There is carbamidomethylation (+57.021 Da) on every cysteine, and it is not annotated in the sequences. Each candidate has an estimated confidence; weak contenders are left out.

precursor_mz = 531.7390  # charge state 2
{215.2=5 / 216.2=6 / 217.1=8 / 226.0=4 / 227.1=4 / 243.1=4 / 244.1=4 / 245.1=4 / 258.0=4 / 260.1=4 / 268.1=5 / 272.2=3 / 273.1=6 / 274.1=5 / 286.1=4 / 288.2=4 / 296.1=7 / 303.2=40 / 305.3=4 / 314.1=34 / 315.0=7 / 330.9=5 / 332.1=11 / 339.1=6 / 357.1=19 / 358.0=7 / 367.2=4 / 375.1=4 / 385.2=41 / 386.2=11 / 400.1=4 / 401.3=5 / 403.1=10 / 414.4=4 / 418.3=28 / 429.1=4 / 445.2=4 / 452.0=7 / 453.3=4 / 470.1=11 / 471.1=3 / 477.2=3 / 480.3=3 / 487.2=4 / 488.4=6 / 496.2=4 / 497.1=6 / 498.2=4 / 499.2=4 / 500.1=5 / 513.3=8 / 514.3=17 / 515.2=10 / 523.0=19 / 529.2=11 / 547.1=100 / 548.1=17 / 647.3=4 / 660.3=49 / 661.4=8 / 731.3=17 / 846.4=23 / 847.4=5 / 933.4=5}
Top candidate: ESDAIEDGAR
Match probability: 0.99
Mods: none; Elemental formula: C41H67N13O20; Calculated mass: 1061.4625 Da; Mass error: +0.9 ppm; Backbone bonds with an ion: 7 of 9; From protein: Uncharacterized protein YwjG (ywjG, P06629); Measured neutral mass: 1061.463 Da
Fragment annotation: 547.1: y5+ | 660.3: y6+ | 385.2: b4-H2O+ | 303.2: y3+ | 314.1: b3-H2O+ | 418.3: y4+ | 846.4: y8+ | 523.0: p-H2O++ | 731.3: y7+ | 548.1: y5+ 13C | 529.2: y5-H2O+ | 332.1: b3+ | 386.2: b4-H2O+ 13C | 403.1: b4+ | 661.4: y6+ 13C | 217.1: b2+ | 933.4: y9+ | 847.4: y8+ 13C | 286.1: y3-NH3+ | 375.1: a4+

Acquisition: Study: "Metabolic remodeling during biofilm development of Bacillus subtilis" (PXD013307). The sample comes from Bacillus subtilis subsp. subtilis NCIB 3610 = ATCC 6051 = DSM 10. Recorded for this sample: strain: NCIB 3610; material: pellicle biofilm cells; time: 28 h. Proteolysis: trypsin. Fragmentation | HCD. Fragment tolerance: 0.5 m/z.